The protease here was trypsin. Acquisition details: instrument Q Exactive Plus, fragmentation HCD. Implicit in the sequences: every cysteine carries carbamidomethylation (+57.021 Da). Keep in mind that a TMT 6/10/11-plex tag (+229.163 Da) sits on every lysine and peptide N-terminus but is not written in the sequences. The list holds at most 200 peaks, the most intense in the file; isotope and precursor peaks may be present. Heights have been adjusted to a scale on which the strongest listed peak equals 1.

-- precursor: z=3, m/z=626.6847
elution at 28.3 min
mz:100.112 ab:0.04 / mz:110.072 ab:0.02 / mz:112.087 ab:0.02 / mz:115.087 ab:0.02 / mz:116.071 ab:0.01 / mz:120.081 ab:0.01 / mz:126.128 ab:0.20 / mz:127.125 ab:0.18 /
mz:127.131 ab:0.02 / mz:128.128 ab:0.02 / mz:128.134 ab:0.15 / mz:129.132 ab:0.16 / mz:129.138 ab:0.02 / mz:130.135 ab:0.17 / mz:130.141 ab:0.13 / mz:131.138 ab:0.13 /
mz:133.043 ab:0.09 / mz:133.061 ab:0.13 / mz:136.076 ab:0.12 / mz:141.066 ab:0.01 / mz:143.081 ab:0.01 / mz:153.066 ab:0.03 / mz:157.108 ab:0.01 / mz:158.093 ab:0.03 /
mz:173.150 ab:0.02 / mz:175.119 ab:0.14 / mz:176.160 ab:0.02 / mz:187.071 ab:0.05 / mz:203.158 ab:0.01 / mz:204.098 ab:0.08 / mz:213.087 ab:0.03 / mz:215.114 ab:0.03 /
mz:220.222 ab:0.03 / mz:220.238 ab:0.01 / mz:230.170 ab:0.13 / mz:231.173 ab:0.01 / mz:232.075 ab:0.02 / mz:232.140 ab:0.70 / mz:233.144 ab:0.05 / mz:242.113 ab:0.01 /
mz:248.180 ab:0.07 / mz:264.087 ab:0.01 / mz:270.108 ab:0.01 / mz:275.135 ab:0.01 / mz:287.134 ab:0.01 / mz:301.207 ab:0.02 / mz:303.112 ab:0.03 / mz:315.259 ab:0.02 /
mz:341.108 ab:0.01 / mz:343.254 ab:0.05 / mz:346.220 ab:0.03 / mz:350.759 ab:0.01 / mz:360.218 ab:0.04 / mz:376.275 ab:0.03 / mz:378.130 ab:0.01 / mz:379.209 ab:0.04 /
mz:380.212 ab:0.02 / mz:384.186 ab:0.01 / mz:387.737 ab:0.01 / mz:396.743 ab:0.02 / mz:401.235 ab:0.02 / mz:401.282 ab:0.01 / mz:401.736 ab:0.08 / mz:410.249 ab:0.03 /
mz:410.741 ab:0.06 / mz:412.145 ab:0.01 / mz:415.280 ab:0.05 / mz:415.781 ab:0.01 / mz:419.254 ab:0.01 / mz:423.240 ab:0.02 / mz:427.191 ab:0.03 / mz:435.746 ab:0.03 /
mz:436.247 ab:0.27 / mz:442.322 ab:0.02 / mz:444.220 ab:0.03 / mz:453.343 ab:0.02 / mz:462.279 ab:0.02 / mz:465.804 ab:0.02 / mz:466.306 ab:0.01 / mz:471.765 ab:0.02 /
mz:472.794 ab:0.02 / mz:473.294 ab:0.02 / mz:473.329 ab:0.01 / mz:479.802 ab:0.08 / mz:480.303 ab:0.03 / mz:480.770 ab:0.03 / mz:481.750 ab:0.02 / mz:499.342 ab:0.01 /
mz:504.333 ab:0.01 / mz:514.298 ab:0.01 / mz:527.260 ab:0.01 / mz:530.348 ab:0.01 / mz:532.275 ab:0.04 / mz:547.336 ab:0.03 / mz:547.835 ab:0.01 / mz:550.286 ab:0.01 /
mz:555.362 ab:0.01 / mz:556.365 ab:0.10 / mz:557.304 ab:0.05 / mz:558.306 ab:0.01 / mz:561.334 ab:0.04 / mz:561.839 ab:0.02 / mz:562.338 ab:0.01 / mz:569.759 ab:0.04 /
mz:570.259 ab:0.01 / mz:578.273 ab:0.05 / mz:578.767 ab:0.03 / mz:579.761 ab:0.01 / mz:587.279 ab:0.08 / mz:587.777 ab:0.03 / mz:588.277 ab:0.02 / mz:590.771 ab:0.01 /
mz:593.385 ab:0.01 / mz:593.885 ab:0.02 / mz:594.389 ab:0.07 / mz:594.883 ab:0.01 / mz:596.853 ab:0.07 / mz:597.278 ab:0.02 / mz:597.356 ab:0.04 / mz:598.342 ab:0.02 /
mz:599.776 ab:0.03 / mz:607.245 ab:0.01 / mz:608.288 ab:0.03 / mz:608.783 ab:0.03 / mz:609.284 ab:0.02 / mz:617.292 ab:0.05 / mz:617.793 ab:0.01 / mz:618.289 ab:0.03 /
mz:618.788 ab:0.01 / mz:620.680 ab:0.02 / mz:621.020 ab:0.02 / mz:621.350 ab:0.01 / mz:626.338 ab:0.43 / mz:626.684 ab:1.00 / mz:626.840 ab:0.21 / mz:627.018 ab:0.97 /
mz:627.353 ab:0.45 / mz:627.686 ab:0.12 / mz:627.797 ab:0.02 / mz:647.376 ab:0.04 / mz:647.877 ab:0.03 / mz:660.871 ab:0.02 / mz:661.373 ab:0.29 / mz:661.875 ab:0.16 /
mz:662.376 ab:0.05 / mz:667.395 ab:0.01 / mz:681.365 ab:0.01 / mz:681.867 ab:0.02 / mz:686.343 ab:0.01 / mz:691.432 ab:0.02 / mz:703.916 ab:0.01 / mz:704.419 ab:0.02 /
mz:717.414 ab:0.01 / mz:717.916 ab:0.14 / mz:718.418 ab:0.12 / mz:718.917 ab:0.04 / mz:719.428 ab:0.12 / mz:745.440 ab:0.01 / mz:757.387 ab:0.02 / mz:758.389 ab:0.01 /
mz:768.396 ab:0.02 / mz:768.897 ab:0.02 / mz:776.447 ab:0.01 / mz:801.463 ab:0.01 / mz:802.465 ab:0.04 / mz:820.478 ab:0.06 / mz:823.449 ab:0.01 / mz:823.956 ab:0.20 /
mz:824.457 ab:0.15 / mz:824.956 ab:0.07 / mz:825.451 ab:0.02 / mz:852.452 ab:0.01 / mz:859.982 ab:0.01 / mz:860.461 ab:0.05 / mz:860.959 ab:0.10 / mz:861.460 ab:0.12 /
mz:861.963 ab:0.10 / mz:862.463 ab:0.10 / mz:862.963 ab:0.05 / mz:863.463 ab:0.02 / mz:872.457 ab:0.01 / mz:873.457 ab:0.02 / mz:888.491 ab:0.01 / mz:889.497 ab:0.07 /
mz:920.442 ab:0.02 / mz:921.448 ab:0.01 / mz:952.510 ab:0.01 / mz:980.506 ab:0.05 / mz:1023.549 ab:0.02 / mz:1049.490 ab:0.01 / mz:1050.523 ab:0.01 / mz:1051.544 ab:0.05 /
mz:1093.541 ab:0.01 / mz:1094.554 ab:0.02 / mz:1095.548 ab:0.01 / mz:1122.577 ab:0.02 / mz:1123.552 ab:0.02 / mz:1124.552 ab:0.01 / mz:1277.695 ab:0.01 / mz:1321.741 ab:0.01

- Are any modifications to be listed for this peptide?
  No, none.

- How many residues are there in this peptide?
  The peptide has 12 residues.

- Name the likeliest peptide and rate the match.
  IKEEYAELPDGR
Certainty: 99%

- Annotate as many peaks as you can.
  626.684 precursor+++, 627.018 precursor+++ isotope, 232.140 y2, 627.353 precursor+++ 2nd isotope, 661.373 b7++, 126.128 reporter, 823.956 b10++, 127.125 reporter, 130.135 reporter, 129.132 reporter, 661.875 b7++ isotope, 824.457 b10++ isotope, 128.134 reporter, 717.916 b8++, 175.119 y1, 230.170 tag ion, 130.141 reporter, 131.138 reporter, 718.418 b8++ isotope, 627.686 precursor+++ 3rd isotope, 136.076 Y immonium, 479.802 b4++, 824.956 b10++ 2nd isotope, 596.853 b6++, 662.376 b7++ 2nd isotope, 343.254 b1, 233.144 y2 isotope, 415.280 b3++, 557.304 y5, 561.334 b5++, 597.356 b6++ isotope, 718.917 b8++ 2nd isotope, 158.093 y1-NH3, 444.220 y4, 213.087 int. PD, 215.114 y2-NH3, 480.303 b4++ isotope, 427.191 y4-NH3, 768.396 y11++, 768.897 y11++ isotope, 825.451 b10++ 3rd isotope, 112.087 R-NH3 immonium, 127.131 reporter, 128.128 reporter, 561.839 b5++ isotope, 920.442 y8, 620.680 precursor-H2O+++, 315.259 a1, 621.020 precursor-H2O+++ isotope, 757.387 y7, 129.138 reporter, 1049.490 y9, 350.759 b2++, 415.781 b3++ isotope, 1321.741 b7, 157.108 y1-H2O, 621.350 precursor-H2O+++ 2nd isotope, 921.448 y8 isotope, 562.338 b5++ 2nd isotope, 686.343 y6, 231.173 tag ion isotope, 270.108 int. PDG, 758.389 y7 isotope, 558.306 y5 isotope

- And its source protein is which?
  HprK-related kinase B (E8L03_06210, A0ABX6NER6), residues 94 to 105 (shared; other genes: 1).

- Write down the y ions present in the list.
  y1, y2, y4, y5, y6, y7, y8, y9 and y11.

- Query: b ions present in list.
  b1, b2, b3, b4, b5, b6, b7, b8 and b10.